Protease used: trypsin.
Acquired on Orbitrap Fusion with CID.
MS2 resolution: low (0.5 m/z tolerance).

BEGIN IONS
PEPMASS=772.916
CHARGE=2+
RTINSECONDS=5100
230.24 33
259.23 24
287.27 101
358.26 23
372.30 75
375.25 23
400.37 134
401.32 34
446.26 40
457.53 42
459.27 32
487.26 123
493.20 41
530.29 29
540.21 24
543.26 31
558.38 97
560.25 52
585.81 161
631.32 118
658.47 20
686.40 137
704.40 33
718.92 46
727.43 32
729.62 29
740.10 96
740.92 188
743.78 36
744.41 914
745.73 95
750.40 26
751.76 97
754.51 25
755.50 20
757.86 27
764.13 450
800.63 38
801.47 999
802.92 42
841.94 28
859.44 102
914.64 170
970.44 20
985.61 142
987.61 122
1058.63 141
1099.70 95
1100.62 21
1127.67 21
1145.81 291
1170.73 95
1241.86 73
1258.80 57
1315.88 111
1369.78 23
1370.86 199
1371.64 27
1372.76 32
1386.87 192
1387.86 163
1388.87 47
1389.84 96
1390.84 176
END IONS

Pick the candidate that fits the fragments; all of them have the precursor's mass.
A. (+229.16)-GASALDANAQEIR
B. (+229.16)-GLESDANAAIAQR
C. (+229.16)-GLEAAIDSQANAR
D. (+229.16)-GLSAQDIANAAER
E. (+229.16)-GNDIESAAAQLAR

Selected: D, (+229.16)-GLSAQDIANAAER. The matched b and y ions number 8 for A, 11 for B, 5 for C, 23 for D and 8 for E.

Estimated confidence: almost certain
Fragment matches: {"y3": 375.25, "y4": 446.26, "y5": 560.25, "y6": 631.32, "y7": 744.41, "y8": 859.44, "y9": 987.61, "y10": 1058.63, "y11": 1145.81, "y12": 1258.80, "b1": 287.27, "b2": 400.37, "b3": 487.26, "b4": 558.38, "b5": 686.40, "b6": 801.47, "b7": 914.64, "b8": 985.61, "b9": 1099.70, "b10": 1170.73, "b11": 1241.86, "b12": 1370.86, "y3-17": 358.26, "y5-17": 543.26, "y7-17": 727.43, "y9-17": 970.44, "y11-18": 1127.67, "a1": 259.23, "a2": 372.30, "a3": 459.27, "a5": 658.47, "p-18^2": 764.13, "b2 M+1": 401.32, "b9 M+1": 1100.62}